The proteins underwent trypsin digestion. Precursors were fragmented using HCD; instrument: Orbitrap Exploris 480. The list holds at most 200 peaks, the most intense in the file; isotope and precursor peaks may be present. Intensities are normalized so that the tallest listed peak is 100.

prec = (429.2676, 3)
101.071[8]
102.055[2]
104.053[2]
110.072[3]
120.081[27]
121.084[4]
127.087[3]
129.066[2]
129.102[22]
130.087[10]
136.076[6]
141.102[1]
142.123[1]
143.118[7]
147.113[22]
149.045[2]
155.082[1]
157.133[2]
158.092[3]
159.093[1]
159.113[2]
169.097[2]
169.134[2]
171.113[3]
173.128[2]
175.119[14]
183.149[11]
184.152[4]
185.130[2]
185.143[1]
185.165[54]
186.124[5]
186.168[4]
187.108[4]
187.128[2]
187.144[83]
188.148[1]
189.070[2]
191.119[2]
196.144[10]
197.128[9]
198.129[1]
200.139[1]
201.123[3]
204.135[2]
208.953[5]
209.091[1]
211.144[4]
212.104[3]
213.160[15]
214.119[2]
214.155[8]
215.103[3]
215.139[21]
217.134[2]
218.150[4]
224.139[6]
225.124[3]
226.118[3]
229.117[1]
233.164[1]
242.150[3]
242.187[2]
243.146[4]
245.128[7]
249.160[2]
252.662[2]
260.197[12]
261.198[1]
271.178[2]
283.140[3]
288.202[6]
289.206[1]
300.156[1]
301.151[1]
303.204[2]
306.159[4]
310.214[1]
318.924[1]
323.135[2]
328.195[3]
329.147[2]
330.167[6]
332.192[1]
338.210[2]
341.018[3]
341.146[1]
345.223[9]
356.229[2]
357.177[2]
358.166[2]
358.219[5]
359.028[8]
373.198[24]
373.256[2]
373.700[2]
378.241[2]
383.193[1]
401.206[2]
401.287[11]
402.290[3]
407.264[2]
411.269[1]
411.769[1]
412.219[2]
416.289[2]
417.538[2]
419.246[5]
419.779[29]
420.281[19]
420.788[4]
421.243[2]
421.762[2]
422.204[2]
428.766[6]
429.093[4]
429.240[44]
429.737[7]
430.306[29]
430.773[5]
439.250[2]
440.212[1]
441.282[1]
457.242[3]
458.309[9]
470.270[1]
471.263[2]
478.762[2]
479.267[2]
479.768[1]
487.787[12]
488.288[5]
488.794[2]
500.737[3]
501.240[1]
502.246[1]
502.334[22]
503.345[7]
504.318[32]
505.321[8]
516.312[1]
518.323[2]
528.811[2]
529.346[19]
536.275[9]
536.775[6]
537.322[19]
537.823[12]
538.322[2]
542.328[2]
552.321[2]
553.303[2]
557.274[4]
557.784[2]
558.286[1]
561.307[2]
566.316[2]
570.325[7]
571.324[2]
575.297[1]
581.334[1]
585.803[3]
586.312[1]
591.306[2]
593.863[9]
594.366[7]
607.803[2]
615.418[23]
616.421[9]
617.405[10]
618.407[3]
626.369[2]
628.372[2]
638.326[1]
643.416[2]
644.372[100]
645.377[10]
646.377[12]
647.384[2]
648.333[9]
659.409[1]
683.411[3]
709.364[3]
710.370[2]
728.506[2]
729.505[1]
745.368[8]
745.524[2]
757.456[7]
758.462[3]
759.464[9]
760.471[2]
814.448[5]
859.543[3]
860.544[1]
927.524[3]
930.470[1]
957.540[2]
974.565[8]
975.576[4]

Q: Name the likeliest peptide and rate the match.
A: {"VIVDNKIPFIK": "secure"}

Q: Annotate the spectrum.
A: 185.165: a2; 504.318: y4; 120.081: imm(F); 129.102: y1-H2O; 147.113: y1; 537.322: y9^2; 213.160: b2; 487.787: y8^2; 260.197: y2; 537.823: y9^2 isotope; 130.087: y1-NH3; 617.405: y5; 593.863: y10^2; 505.321: y4 isotope; 974.565: y8; 594.366: y10^2 isotope; 488.288: y8^2 isotope; 975.576: y8 isotope; 121.084: imm(F) isotope; 186.168: a2 isotope; 618.407: y5 isotope; 859.543: y7; 457.242: int VDNK; 252.662: y4^2; 204.135: y3^2; 242.187: y2-H2O; 407.264: y3; 528.811: y9-NH3^2; 488.794: y8^2 2nd isotope; 421.762: y7-NH3^2; 329.147: int VDN; 356.229: int NKI; 957.540: y8-NH3; 538.322: y9^2 2nd isotope; 373.256: y6^2; 860.544: y7 isotope; 261.198: y2 isotope
Likely co-fragmented peptide: TLDALGLR, 2+, precursor 429.76. Ions: 175.119: y1; 215.139: b2; 288.202: y2; 330.167: b3; 345.223: y3; 401.206: b4; 458.309: y4; 529.346: y5; 644.372: y6; 757.456: y7